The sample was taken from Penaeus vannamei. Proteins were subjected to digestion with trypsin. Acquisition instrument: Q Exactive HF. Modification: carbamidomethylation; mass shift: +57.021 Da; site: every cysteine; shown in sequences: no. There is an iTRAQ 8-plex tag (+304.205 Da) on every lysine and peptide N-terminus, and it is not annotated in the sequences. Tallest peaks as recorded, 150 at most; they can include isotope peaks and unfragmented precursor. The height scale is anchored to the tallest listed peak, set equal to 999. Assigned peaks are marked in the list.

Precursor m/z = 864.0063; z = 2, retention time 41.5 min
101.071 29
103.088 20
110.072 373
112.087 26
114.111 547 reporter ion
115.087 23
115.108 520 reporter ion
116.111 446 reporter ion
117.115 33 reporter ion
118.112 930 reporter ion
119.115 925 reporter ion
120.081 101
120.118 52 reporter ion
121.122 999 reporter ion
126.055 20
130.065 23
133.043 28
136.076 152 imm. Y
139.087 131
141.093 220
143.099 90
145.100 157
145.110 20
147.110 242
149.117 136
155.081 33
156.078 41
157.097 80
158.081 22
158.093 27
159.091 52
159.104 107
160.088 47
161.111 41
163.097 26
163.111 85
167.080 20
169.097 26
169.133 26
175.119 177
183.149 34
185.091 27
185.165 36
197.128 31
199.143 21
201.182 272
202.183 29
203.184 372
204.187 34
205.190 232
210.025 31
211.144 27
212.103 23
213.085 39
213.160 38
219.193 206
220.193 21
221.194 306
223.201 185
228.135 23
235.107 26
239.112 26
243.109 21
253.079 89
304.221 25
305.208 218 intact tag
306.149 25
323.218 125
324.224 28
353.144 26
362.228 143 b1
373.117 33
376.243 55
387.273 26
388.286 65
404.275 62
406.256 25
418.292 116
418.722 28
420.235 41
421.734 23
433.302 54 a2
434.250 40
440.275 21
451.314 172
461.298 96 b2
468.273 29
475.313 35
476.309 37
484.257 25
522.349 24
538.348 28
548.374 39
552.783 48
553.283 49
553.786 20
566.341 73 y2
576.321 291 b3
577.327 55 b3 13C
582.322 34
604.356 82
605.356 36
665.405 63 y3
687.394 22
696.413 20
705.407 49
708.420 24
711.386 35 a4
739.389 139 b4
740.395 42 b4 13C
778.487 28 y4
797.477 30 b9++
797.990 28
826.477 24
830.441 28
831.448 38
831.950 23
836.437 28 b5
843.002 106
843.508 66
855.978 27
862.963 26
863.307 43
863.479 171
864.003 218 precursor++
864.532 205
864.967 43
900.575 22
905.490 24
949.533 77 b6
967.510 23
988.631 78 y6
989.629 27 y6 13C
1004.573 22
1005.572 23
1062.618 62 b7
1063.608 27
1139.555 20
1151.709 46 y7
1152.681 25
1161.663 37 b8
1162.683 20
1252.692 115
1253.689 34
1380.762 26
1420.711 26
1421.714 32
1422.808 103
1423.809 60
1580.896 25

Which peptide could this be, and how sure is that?
GVDYPLIVKD (prob. 99%)

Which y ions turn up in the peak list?
y2, y3, y4, y6 and y7.

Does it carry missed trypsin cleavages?
The missed-cleavage count is 1, with no cut after K9.

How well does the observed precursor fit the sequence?
The calculated m/z comes out at 864.0136, for an error of -8.4 ppm.

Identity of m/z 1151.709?
Identity of m/z 1151.709: y7 - the last 7 residues (YPLIVKD), charge 1+.